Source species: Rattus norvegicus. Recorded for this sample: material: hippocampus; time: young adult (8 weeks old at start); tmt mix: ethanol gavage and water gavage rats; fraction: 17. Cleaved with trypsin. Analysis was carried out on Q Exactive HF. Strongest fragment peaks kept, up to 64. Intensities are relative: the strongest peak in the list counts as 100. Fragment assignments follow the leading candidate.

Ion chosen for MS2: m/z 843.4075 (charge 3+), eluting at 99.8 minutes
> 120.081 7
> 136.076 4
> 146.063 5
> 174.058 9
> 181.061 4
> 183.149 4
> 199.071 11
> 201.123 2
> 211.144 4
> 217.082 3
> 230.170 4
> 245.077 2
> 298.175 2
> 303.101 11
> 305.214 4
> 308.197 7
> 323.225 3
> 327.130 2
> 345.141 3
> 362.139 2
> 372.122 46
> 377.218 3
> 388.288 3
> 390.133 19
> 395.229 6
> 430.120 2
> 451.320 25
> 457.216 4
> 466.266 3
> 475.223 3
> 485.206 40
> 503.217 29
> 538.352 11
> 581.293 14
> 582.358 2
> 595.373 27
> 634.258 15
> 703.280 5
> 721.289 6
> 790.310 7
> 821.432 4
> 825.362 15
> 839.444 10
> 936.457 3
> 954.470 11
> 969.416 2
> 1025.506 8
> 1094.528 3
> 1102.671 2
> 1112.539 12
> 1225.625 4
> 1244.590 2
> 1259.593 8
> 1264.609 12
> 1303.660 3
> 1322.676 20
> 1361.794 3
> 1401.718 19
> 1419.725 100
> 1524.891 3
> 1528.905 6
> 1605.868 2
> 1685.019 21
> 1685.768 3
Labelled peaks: 451.320 y1 +K(tmtpro) | 538.352 y2 +S | 595.373 y3 +G | 839.444 y5 +ED | 954.470 y6 +D | 1025.506 y7 +A | 1112.539 y8 +S | 1225.625 y9 +L | 1322.676 y10 +P | 1419.725 y11 +P | 174.058 b1 +(ac)-M | 303.101 b2 +E | 390.133 b3 +S | 503.217 b4 +L | 634.258 b5 +M | 721.289 b6 +S | 821.432 y5-H2O | 936.457 y6-H2O | 1094.528 y8-H2O | 1401.718 y11-H2O | 372.122 b3-H2O | 485.206 b4-H2O | 703.280 b6-H2O | 790.310 b7-H2O | 146.063 a1 | 362.139 a3 | 475.223 a4 | 1264.609 prec++ | 183.149 int. LP-CO | 199.071 int. ES-H2O | 201.123 int. SL | 211.144 int. LP | 217.082 int. ES | 245.077 int. DE | 298.175 int. PLS | 308.197 int. LPP | 395.229 int. PPLS | 466.266 int. PPLSA | 581.293 int. PPLSAD | 305.214 intact tag
Best candidate: (ac)-MESLMSSSTLPPLSADEDGSK(tmtpro)
P(correct): 99%
Mods: acetylation on the N-terminus and a TMTpro tag on K21
Monoisotopic mass: 2527.1994 Da
Mass error: +0.5 ppm
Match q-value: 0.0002
Precursor neutral mass: 2527.201 Da